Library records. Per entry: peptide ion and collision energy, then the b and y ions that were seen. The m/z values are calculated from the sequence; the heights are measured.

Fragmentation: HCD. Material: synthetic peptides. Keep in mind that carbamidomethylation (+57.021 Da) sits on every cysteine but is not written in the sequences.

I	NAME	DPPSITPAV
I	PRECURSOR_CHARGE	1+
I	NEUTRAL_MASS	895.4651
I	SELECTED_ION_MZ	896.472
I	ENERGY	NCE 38
m/z|Rel. Int.|assignment
213.087|1.000|b(2)
286.176|0.660|y(3)
310.140|0.510|b(3)
397.172|0.460|b(4)
611.304|0.300|b(6)
387.224|0.260|y(4)
189.123|0.140|y(2)
510.256|0.140|b(5)
781.445|0.040|y(8)
118.086|0.020|y(1)
$$$$

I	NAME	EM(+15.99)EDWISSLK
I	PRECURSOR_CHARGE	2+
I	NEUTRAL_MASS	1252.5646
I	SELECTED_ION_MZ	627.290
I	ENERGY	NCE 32
m/z|Rel. Int.|assignment
434.261|1.000|y(4)
977.494|0.560|y(8)
547.345|0.530|y(5)
733.424|0.380|y(6)
848.451|0.360|y(7)
147.113|0.290|y(1)
347.229|0.260|y(3)
260.197|0.150|y(2)
277.085|0.140|b(2)
562.768|0.030|y(9)++
521.155|0.020|b(4)
707.234|0.020|b(5)
406.128|0.010|b(3)
$$$$

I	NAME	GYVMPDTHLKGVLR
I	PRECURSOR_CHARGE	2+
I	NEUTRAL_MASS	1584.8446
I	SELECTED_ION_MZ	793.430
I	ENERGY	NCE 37
m/z|Rel. Int.|assignment
1135.658|1.000|y(10)
221.092|0.920|b(2)
320.160|0.520|b(3)
568.333|0.400|y(10)++
923.578|0.370|y(8)
175.119|0.250|y(1)
685.472|0.230|y(6)
572.388|0.220|y(5)
444.293|0.210|y(4)
1266.699|0.210|y(11)
822.531|0.150|y(7)
462.293|0.120|y(8)++
633.853|0.090|y(11)++
1038.605|0.090|y(9)
451.201|0.080|b(4)
519.806|0.070|y(9)++
411.769|0.060|y(7)++
1365.767|0.060|y(12)
$$$$

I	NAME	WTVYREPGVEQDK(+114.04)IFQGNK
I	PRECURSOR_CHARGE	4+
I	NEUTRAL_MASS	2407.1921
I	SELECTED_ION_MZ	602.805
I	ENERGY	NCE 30
m/z|Rel. Int.|assignment
593.304|1.000|y(5)
706.388|0.540|y(6)
318.177|0.400|y(3)
446.236|0.260|y(4)
707.696|0.180|y(17)+++
741.378|0.180|y(18)+++
147.113|0.160|y(1)
288.134|0.150|b(2)
261.156|0.130|y(2)
787.402|0.130|y(13)++
474.767|0.110|y(7)++
674.673|0.110|y(16)+++
1063.553|0.110|y(8)
532.280|0.090|y(8)++
948.526|0.080|y(7)
1011.506|0.080|y(16)++
297.156|0.050|y(5)++
754.703|0.050|b(18)+++
835.410|0.050|b(6)
1191.612|0.050|y(9)
596.309|0.040|y(9)++
710.365|0.040|y(11)++
989.484|0.040|b(8)
1088.552|0.040|b(9)
609.301|0.030|b(10)++
620.318|0.030|y(15)+++
660.831|0.030|y(10)++
716.688|0.030|b(17)+++
730.844|0.030|b(12)++
738.876|0.030|y(12)++
131.081|0.020|y(2)++
353.698|0.020|y(6)++
495.246|0.020|b(8)++
525.271|0.020|y(13)+++
544.780|0.020|b(9)++
673.330|0.020|b(11)++
1460.680|0.020|b(12)
$$$$

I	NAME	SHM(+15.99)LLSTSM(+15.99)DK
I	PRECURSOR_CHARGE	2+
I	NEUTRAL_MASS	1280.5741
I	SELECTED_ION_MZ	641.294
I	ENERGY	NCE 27
m/z|Rel. Int.|assignment
225.098|1.000|b(2)
1057.490|0.470|y(9)
684.287|0.370|y(6)
910.455|0.350|y(8)
372.134|0.300|b(3)
598.302|0.270|b(5)
797.371|0.250|y(7)
485.218|0.210|b(4)
597.778|0.190|y(10)++
597.255|0.090|y(5)
496.207|0.080|y(4)
262.140|0.060|y(2)
147.113|0.050|y(1)
409.175|0.040|y(3)
1135.476|0.030|b(10)
786.381|0.020|b(7)
1020.449|0.020|b(9)
529.249|0.010|y(9)++
$$$$

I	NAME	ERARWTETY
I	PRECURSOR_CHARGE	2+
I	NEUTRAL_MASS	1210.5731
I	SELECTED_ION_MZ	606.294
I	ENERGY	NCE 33
m/z|Rel. Int.|assignment
541.773|1.000|y(8)++
465.233|0.530|b(7)++
283.129|0.510|y(2)
182.081|0.490|y(1)
515.757|0.470|b(8)++
926.437|0.250|y(7)
257.148|0.110|b(4)++
286.151|0.100|b(2)
513.289|0.090|b(4)
400.712|0.080|b(6)++
350.188|0.050|b(5)++
855.400|0.040|y(6)
357.188|0.030|b(3)
929.459|0.020|b(7)
412.171|0.010|y(3)
699.298|0.010|y(5)
$$$$

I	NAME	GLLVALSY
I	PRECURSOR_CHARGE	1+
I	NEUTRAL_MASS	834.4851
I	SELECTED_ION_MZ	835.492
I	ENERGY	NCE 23
m/z|Rel. Int.|assignment
567.386|1.000|b(6)
454.302|0.650|b(5)
654.419|0.580|b(7)
284.197|0.180|b(3)
383.265|0.180|b(4)
552.303|0.100|y(5)
453.234|0.090|y(4)
269.113|0.050|y(2)
665.387|0.040|y(6)
382.197|0.030|y(3)
$$$$

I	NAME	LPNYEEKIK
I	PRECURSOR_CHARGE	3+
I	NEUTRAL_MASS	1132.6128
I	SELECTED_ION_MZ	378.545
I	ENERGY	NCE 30
m/z|Rel. Int.|assignment
510.772|1.000|y(8)++
147.113|0.780|y(1)
923.483|0.700|y(7)
809.440|0.570|y(6)
646.377|0.340|y(5)
260.197|0.290|y(2)
517.334|0.230|y(4)
388.292|0.150|y(3)
405.224|0.140|y(6)++
462.245|0.120|y(7)++
874.430|0.070|b(7)
211.144|0.060|b(2)
325.187|0.060|b(3)
437.719|0.050|b(7)++
$$$$

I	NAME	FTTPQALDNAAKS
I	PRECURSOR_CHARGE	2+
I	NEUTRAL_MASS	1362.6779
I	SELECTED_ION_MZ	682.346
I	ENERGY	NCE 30
m/z|Rel. Int.|assignment
507.764|1.000|y(10)++
1014.521|0.720|y(10)
558.288|0.300|y(11)++
789.410|0.250|y(8)
234.145|0.180|y(2)
1115.569|0.170|y(11)
249.123|0.150|b(2)
718.373|0.120|y(7)
605.289|0.110|y(6)
490.262|0.100|y(5)
917.469|0.090|y(9)
305.182|0.050|y(3)
459.238|0.030|y(9)++
1216.617|0.030|y(12)
376.219|0.020|y(4)
646.320|0.020|b(6)
350.171|0.010|b(3)
575.282|0.010|b(5)
$$$$